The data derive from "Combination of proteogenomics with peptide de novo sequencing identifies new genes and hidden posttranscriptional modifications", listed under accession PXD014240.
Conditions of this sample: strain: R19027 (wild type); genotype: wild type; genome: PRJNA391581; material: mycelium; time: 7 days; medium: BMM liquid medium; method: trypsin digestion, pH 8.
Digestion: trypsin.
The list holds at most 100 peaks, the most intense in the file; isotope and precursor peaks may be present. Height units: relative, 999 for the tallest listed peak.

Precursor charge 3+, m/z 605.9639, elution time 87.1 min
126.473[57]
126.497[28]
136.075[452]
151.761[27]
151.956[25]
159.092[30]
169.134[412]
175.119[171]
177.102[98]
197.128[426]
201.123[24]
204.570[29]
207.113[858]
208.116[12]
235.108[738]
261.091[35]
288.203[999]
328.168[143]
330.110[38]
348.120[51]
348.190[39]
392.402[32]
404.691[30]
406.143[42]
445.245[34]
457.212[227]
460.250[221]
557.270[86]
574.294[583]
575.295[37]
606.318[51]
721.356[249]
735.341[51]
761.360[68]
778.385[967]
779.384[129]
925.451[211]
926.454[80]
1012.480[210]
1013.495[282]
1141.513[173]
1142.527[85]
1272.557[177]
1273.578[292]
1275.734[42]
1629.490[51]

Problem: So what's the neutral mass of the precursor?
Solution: Neutral mass: 1814.870 Da; formula: (m/z − 1.00728) × 3.

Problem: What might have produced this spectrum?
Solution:
#1 AYLPVMESFGFNGDLR, 99%

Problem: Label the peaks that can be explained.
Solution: 288.20: y2, 778.39: y7, 207.11: a2, 235.11: b2, 574.29: y5, 136.08: immonium Y, 197.13: int PV, 169.13: int PV-CO, 721.36: y6, 457.21: int PVME, 460.25: y4, 925.45: y8, 1012.48: y9, 1272.56: y11, 1141.51: y10, 175.12: y1, 328.17: int PVM, 779.38: y7 13C, 557.27: y5-NH3, 926.45: y8 13C, 761.36: y7-NH3, 348.12: int MES, 348.19: b3, 330.11: int MES-H2O, 575.30: y5 13C, 261.09: int ME, 445.25: b4, 208.12: a2 13C